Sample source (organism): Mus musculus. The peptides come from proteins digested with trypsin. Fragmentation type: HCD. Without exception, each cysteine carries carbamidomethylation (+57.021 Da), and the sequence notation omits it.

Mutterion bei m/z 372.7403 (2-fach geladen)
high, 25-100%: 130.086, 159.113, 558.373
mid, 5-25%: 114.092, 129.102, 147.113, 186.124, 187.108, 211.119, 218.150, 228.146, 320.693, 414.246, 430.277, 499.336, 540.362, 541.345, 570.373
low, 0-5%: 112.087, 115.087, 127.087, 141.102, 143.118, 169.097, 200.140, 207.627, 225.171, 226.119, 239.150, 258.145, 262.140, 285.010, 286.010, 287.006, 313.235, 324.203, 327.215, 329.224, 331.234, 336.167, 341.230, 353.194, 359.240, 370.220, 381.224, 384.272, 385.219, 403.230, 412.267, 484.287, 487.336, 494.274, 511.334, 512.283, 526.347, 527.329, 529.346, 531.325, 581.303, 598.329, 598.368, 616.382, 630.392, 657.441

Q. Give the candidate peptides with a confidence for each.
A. SVARIAK
Estimated confidence: near certain, 99%

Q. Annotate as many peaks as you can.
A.
mz,ion
159.113,a2
558.373,y5
130.086,y1-NH3
129.102,y1-H2O
147.113,y1
414.246,b4
541.345,y5-NH3
187.108,b2
570.373,a6
228.146,internal AR
218.150,y2
499.336,a5
598.368,b6
657.441,y6
527.329,b5
412.267,internal ARIA
329.224,y6 2+
169.097,b2-H2O
487.336,y4
258.145,b3
112.087,imm. R-NH3
331.234,y3
200.140,y2-H2O
327.215,internal VAR
207.627,b4 2+
341.230,internal ARI

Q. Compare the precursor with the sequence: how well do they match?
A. From the calculated m/z, 372.7400, an error of +0.9 ppm follows.

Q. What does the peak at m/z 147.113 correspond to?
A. The peak at m/z 147.113 belongs to y1, i.e. the last residue (K), charge 1+.

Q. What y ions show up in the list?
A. y1, y2, y3, y4, y5 and y6.